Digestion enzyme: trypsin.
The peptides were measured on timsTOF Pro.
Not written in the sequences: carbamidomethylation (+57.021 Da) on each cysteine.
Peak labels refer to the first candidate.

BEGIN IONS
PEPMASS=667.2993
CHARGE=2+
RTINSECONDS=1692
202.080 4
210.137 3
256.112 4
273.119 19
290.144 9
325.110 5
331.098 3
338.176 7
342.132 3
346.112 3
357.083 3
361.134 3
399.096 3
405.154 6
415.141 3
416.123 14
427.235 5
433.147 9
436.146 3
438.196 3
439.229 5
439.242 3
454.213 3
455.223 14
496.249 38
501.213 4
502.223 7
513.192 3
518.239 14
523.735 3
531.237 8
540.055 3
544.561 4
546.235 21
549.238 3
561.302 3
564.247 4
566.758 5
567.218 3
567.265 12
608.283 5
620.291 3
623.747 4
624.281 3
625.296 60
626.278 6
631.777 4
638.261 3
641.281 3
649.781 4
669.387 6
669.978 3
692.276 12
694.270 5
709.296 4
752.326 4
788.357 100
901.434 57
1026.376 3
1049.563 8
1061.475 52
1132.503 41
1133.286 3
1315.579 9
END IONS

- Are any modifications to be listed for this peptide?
  The answer is no.

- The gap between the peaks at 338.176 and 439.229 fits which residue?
  That is a gap of 101.053, so it matches threonine (T) (residue mass 101.048).

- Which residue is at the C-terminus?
  R, arginine.

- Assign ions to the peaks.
  338.18 -> y2, 439.23 -> y3, 496.25 -> y4, 625.30 -> y5, 788.36 -> y6, 901.43 -> y7, 1061.48 -> y8, 531.24 -> y8^2+, 1132.50 -> y9, 566.76 -> y9^2+, 202.08 -> b2, 273.12 -> b3, 433.15 -> b4, 546.24 -> b5, 709.30 -> b6, 415.14 -> b4-18, 416.12 -> b4-17, 692.28 -> b6-17, 405.15 -> a4, 518.24 -> a5

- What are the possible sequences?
  SNACLYEGTYR - 99%

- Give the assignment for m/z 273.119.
  m/z 273.119 = b3; the first 3 residues (SNA), charge 1+.

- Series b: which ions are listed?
  b2, b3, b4, b5 and b6.

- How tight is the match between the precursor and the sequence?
  We calculate m/z 667.2957, so the error is +5.4 ppm.

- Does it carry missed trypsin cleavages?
  No missed cleavages.